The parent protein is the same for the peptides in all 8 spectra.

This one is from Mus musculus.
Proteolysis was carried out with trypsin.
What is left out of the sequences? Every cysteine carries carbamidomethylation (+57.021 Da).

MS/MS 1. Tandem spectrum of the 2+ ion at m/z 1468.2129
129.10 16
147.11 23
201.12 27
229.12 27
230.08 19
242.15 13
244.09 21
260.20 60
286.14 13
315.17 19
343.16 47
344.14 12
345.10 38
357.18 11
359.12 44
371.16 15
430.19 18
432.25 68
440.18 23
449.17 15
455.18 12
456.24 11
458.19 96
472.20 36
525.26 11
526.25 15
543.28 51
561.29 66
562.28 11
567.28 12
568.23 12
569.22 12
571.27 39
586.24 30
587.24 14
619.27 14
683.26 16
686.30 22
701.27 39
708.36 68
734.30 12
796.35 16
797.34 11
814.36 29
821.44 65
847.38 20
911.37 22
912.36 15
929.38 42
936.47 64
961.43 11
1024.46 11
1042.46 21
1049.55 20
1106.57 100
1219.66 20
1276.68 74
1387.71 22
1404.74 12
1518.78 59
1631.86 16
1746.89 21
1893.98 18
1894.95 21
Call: DIDGGIDQDIFDINQGLGLDLFEGDIK
Estimated confidence: 99%
Ions assigned: 129.10 -> y1-H2O, 147.11 -> y1, 201.12 -> a2, 229.12 -> b2, 230.08 -> DGG internal, 244.09 -> DQ internal, 260.20 -> y2, 286.14 -> IDG internal, 343.16 -> DIN internal, 344.14 -> b3, 357.18 -> IDQ internal, 359.12 -> DQD internal, 430.19 -> a5, 432.25 -> y4, 440.18 -> b5-H2O, 449.17 -> FEGD internal, 458.19 -> b5, 472.20 -> IDQD internal, 543.28 -> y5-H2O, 561.29 -> y5, 571.27 -> b6, 686.30 -> b7, 708.36 -> y6, 796.35 -> b8-H2O, 797.34 -> b8-NH3, 814.36 -> b8, 821.44 -> y7, 911.37 -> b9-H2O, 912.36 -> b9-NH3, 929.38 -> b9, 936.47 -> y8, 1024.46 -> b10-H2O, 1042.46 -> b10, 1049.55 -> y9, 1106.57 -> y10, 1219.66 -> y11, 1276.68 -> y12, 1387.71 -> y13-NH3, 1404.74 -> y13, 1518.78 -> y14, 1631.86 -> y15, 1746.89 -> y16

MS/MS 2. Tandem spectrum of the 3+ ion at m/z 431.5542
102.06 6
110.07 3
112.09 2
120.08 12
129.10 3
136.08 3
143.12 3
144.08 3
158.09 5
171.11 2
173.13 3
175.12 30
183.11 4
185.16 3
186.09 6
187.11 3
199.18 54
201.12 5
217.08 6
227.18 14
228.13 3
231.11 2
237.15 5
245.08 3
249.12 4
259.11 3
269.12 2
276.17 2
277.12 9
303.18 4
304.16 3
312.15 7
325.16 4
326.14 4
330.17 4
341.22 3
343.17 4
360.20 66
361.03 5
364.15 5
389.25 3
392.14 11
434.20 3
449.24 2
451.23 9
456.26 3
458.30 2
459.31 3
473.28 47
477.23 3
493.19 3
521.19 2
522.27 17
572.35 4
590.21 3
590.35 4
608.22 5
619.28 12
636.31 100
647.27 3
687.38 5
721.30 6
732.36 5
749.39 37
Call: ISEFEDVIGQR
Estimated confidence: 99%
Ions assigned: 102.06 -> immonium E, 112.09 -> immonium R-NH3, 120.08 -> immonium F, 158.09 -> y1-NH3, 173.13 -> a2, 175.12 -> y1, 183.11 -> b2-H2O, 201.12 -> b2, 237.15 -> y4²⁺, 303.18 -> y2, 312.15 -> b3-H2O, 330.17 -> b3, 343.17 -> y3-NH3, 360.20 -> y3, 364.15 -> SEF internal, 392.14 -> FED internal, 449.24 -> a4, 456.26 -> y4-NH3, 473.28 -> y4, 477.23 -> b4, 493.19 -> SEFE internal, 521.19 -> EFED internal, 572.35 -> y5, 687.38 -> y6, 721.30 -> b6

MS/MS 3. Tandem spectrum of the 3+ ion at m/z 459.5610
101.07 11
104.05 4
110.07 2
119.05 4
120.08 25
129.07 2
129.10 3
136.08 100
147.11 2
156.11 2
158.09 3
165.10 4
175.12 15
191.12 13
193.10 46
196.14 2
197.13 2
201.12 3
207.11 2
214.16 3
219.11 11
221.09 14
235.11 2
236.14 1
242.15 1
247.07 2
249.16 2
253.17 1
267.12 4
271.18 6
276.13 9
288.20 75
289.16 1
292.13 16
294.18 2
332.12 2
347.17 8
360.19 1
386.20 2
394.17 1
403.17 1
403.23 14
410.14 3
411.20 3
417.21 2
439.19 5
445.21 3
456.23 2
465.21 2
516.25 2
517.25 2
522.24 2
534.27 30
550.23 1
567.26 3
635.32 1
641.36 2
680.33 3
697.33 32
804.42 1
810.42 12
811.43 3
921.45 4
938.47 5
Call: GYAFQIYMDLR
Estimated confidence: 99%
Ions assigned: 101.07 -> immonium Q, 104.05 -> immonium M, 120.08 -> immonium F, 136.08 -> immonium Y, 158.09 -> y1-NH3, 175.12 -> y1, 191.12 -> AF-CO internal, 193.10 -> a2, 207.11 -> YA-CO internal, 214.16 -> QI-CO internal, 219.11 -> AF internal, 221.09 -> b2, 235.11 -> YA internal, 242.15 -> QI internal, 247.07 -> MD internal, 271.18 -> y2-NH3, 276.13 -> FQ internal, 288.20 -> y2, 292.13 -> b3, 347.17 -> AFQ internal, 386.20 -> y3-NH3, 403.23 -> y3, 410.14 -> YMD internal, 411.20 -> a4, 439.19 -> b4, 517.25 -> y4-NH3, 534.27 -> y4, 550.23 -> b5-NH3, 567.26 -> b5, 697.33 -> y5, 810.42 -> y6, 921.45 -> y7-NH3, 938.47 -> y7

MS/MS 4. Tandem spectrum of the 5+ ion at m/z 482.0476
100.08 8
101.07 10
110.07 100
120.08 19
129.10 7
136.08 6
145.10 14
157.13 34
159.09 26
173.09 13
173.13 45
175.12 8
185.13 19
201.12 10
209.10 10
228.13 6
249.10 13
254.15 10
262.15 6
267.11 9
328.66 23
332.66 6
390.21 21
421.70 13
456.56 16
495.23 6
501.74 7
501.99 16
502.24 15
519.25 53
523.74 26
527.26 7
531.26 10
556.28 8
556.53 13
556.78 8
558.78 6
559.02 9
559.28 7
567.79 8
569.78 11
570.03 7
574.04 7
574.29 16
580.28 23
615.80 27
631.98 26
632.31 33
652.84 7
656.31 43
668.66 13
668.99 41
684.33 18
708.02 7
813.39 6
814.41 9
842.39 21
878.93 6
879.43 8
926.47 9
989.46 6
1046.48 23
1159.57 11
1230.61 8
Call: IATVQHEFLHALGFWHEQSR
Estimated confidence: 99%
Ions assigned: 101.07 -> immonium Q, 110.07 -> immonium H, 120.08 -> immonium F, 145.10 -> AT-CO internal, 157.13 -> a2, 159.09 -> immonium W, 173.09 -> AT internal, 173.13 -> TV-CO internal, 175.12 -> y1, 185.13 -> b2, 201.12 -> TV internal, 209.10 -> HA internal, 228.13 -> VQ internal, 249.10 -> HE-H2O internal, 262.15 -> y2, 267.11 -> HE internal, 328.66 -> y5²⁺, 390.21 -> y3, 421.70 -> y6²⁺, 456.56 -> y11³⁺, 495.23 -> y7²⁺, 519.25 -> y4, 523.74 -> y8²⁺, 527.26 -> HEFL internal, 580.28 -> y9²⁺, 615.80 -> y10²⁺, 631.98 -> y15³⁺, 632.31 -> y15³⁺ isotope, 656.31 -> y5, 684.33 -> y11²⁺, 814.41 -> y13²⁺, 842.39 -> y6, 878.93 -> y14²⁺, 879.43 -> y14²⁺ isotope, 926.47 -> b8, 989.46 -> y7, 1046.48 -> y8, 1159.57 -> y9, 1230.61 -> y10

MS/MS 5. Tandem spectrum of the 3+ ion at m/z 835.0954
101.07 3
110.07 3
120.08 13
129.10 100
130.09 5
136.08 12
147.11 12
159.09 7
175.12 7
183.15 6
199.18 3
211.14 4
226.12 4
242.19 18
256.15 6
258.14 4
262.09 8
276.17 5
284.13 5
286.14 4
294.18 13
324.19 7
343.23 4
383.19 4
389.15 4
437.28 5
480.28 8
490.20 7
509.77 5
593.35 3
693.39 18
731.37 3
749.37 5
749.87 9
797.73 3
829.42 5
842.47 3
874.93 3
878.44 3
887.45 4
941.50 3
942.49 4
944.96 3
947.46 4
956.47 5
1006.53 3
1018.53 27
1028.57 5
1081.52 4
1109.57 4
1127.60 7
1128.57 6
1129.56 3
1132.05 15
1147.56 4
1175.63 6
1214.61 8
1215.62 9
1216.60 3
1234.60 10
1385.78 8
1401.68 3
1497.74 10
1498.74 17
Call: LKTCIDFKPWSGEANYISVFK
Estimated confidence: 99%
Ions assigned: 120.08 -> immonium F, 129.10 -> y1-H2O, 130.09 -> y1-NH3, 136.08 -> immonium Y, 147.11 -> y1, 159.09 -> immonium W, 242.19 -> b2, 276.17 -> y2-H2O, 294.18 -> y2, 343.23 -> b3, 389.15 -> CID internal, 480.28 -> y4, 490.20 -> TCID internal, 731.37 -> b6, 749.37 -> y13²⁺, 829.42 -> p-NH3³⁺, 878.44 -> b7, 941.50 -> y8, 947.46 -> b16-NH3²⁺, 1006.53 -> b8, 1109.57 -> y10-H2O, 1214.61 -> y11, 1215.62 -> y11 isotope, 1497.74 -> y13, 1498.74 -> y13 isotope

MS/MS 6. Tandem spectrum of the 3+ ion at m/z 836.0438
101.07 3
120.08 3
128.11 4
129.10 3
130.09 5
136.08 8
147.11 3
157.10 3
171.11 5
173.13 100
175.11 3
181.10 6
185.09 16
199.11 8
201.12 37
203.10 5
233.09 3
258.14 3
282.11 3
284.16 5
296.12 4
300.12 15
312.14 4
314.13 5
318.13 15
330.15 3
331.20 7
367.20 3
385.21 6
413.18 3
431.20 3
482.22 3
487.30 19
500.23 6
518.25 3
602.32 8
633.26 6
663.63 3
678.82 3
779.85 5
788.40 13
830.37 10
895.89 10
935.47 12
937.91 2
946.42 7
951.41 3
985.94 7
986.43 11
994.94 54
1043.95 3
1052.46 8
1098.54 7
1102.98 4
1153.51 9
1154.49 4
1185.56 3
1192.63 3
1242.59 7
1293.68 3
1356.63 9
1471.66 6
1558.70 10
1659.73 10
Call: SITTDPTMTSDNGSYFWDRPSK
Estimated confidence: 99%
Ions assigned: 120.08 -> immonium F, 129.10 -> y1-H2O, 130.09 -> y1-NH3, 136.08 -> immonium Y, 147.11 -> y1, 157.10 -> y3-H2O²⁺, 171.11 -> PT-CO internal, 173.13 -> a2, 175.11 -> TT-CO internal, 181.10 -> PT-H2O internal, 185.09 -> PS internal, 199.11 -> PT internal, 201.12 -> b2, 203.10 -> TT internal, 233.09 -> TM internal, 284.16 -> b3-H2O, 296.12 -> TDP-H2O internal, 300.12 -> TTD-H2O internal, 312.14 -> PTM-H2O internal, 314.13 -> TDP internal, 318.13 -> TTD internal, 330.15 -> PTM internal, 331.20 -> y3, 385.21 -> b4-H2O, 487.30 -> y4, 500.23 -> b5-H2O, 518.25 -> b5, 602.32 -> y5, 633.26 -> PTMTSD internal, 678.82 -> y11²⁺, 779.85 -> y13²⁺, 788.40 -> y6, 830.37 -> y14²⁺, 895.89 -> y15²⁺, 935.47 -> y7, 937.91 -> y16-NH3²⁺, 946.42 -> y16²⁺, 985.94 -> y17-H2O²⁺, 986.43 -> y17-NH3²⁺, 994.94 -> y17²⁺, 1043.95 -> y18-NH3²⁺, 1052.46 -> y18²⁺, 1098.54 -> y8, 1102.98 -> y19²⁺, 1153.51 -> y20²⁺, 1185.56 -> y9, 1242.59 -> y10, 1356.63 -> y11, 1471.66 -> y12, 1558.70 -> y13, 1659.73 -> y14

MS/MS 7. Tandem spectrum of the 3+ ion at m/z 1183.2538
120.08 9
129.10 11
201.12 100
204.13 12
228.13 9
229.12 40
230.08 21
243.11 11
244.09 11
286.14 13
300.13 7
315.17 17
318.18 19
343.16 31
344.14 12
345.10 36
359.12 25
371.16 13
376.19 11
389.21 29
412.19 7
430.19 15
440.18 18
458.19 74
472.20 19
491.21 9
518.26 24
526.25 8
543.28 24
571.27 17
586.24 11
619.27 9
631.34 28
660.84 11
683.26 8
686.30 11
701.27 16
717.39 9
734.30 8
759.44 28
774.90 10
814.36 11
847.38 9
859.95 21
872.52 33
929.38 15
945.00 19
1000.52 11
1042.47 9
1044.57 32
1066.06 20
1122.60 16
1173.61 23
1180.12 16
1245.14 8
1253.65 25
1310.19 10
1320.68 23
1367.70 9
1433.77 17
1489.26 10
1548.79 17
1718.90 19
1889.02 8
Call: DIDGGIDQDIFDINQGLGLDLFEGDIKLEANGK
Estimated confidence: 99%
Ions assigned: 120.08 -> immonium F, 129.10 -> y1-H2O, 201.12 -> a2, 204.13 -> y2, 228.13 -> IN internal, 229.12 -> b2, 230.08 -> DGG internal, 243.11 -> NQ internal, 244.09 -> DQ internal, 286.14 -> IDG internal, 300.13 -> NQG internal, 318.18 -> y3, 343.16 -> DIN internal, 344.14 -> b3, 359.12 -> DQD internal, 376.19 -> DIF internal, 389.21 -> y4, 430.19 -> a5, 440.18 -> b5-H2O, 458.19 -> b5, 472.20 -> IDQD internal, 491.21 -> DIFD internal, 518.26 -> y5, 543.28 -> a6, 571.27 -> b6, 631.34 -> y6, 660.84 -> y12²⁺, 686.30 -> b7, 717.39 -> y13²⁺, 759.44 -> y7, 774.90 -> y14²⁺, 814.36 -> b8, 859.95 -> y16²⁺, 872.52 -> y8, 929.38 -> b9, 945.00 -> y18²⁺, 1000.52 -> y19-NH3²⁺, 1042.47 -> b10, 1044.57 -> y10, 1066.06 -> y20²⁺, 1122.60 -> y21²⁺, 1173.61 -> y11, 1180.12 -> y22²⁺, 1245.14 -> y23-NH3²⁺, 1253.65 -> y23²⁺, 1310.19 -> y24²⁺, 1320.68 -> y12, 1367.70 -> y25²⁺, 1433.77 -> y13, 1548.79 -> y14, 1718.90 -> y16, 1889.02 -> y18

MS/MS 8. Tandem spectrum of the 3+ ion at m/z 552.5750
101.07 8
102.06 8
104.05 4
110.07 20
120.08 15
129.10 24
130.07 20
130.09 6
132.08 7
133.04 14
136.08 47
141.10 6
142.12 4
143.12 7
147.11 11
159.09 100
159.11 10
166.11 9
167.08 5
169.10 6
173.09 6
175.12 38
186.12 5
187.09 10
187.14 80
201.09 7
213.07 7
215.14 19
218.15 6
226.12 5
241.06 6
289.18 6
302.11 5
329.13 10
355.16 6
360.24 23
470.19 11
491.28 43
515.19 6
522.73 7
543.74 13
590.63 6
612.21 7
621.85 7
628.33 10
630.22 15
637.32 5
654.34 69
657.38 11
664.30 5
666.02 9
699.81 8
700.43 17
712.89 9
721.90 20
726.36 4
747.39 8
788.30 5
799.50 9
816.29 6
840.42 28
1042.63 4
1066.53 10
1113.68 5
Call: CPAGEDWWYMGKR
Estimated confidence: 99%
Ions assigned: 102.06 -> immonium E, 104.05 -> immonium M, 133.04 -> a1, 136.08 -> immonium Y, 141.10 -> PA-CO internal, 159.09 -> immonium W, 169.10 -> PA internal, 175.12 -> y1, 186.12 -> GK internal, 226.12 -> PAG internal, 302.11 -> DW internal, 329.13 -> b3, 355.16 -> PAGE internal, 360.24 -> y3, 470.19 -> PAGED internal, 491.28 -> y4, 515.19 -> b5, 612.21 -> b6-H2O, 630.22 -> b6, 637.32 -> y5-NH3, 654.34 -> y5, 664.30 -> y10²⁺, 699.81 -> y11²⁺, 816.29 -> b7, 840.42 -> y6

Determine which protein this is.
Meprin A subunit beta (Mep1b, Q61847).

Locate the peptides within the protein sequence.
DIDGGIDQDIFDINQGLGLDLFEGDIK (30-56), DIDGGIDQDIFDINQGLGLDLFEGDIKLEANGK (30-62), LKTCIDFKPWSGEANYISVFK (101-121), IATVQHEFLHALGFWHEQSR (148-167), ISEFEDVIGQR (229-239), GYAFQIYMDLR (459-469), SITTDPTMTSDNGSYFWDRPSK (518-539), CPAGEDWWYMGKR (633-645).

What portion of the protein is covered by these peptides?
Coverage: 131 of 704 residues, 19%.